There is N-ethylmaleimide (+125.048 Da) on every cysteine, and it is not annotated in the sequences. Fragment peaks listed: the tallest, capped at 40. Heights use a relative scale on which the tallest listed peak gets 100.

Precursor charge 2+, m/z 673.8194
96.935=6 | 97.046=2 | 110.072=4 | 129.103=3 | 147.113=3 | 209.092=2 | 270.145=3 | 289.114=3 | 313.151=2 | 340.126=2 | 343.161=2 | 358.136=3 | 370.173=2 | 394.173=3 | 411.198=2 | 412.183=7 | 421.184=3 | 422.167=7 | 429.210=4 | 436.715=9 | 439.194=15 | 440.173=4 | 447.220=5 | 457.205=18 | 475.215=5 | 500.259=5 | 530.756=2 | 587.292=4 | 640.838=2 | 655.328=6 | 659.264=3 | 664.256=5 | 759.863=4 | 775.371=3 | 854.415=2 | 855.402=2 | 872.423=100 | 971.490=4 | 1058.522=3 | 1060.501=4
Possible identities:
* GSGSSVPTSSPNNR (90%)
Formula: C52H87N19O23; Explained intensity: 62%; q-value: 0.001; From protein: Poly(A) RNA polymerase, mitochondrial (MTPAP, O46102); Neutral mass: 1345.624 Da; Order taken from the database: G1-S4, T8-S9, P11-R14
Matched peaks:
96.935=6 ? | 97.046=2 ? | 110.072=4 ? | 129.103=3 ? | 147.113=3 ? | 209.092=2 ? | 270.145=3 ? | 289.114=3 b4+ | 313.151=2 ? | 340.126=2 ? | 343.161=2 ? | 358.136=3 b5-H2O+ | 370.173=2 ? | 394.173=3 ? | 411.198=2 ? | 412.183=7 ? | 421.184=3 ? | 422.167=7 ? | 429.210=4 ? | 436.715=9 y8++ | 439.194=15 ? | 440.173=4 ? | 447.220=5 a6+ | 457.205=18 b6-H2O+ | 475.215=5 b6+ | 500.259=5 y4+ | 530.756=2 ? | 587.292=4 y5+ | 640.838=2 ? | 655.328=6 ? | 659.264=3 ? | 664.256=5 ? | 759.863=4 ? | 775.371=3 y7+ | 854.415=2 y8-H2O+ | 855.402=2 y8-NH3+ | 872.423=100 y8+ | 971.490=4 y9+ | 1058.522=3 y10+ | 1060.501=4 ?

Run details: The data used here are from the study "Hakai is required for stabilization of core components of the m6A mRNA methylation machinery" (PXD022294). The sample under study is from Drosophila melanogaster. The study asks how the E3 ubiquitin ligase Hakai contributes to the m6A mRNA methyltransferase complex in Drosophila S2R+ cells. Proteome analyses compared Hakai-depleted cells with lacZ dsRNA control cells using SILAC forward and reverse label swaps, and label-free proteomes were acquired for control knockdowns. S2R+ cells depleted by dsRNA over 6 days, MG132 for 6 h before RIPA lysis; SILAC heavy/light lysates mixed 1:1, in-gel trypsin digestion, C18 StageTips; LC-MS/MS on Q Exactive Plus, MaxQuant quantification. The sample: strain: S2R+; material: cells; silac mix: Hakai knockdown (heavy) vs lacZ control knockdown (light), forward. Digest: trypsin. Acquisition: HCD on Q Exactive Plus.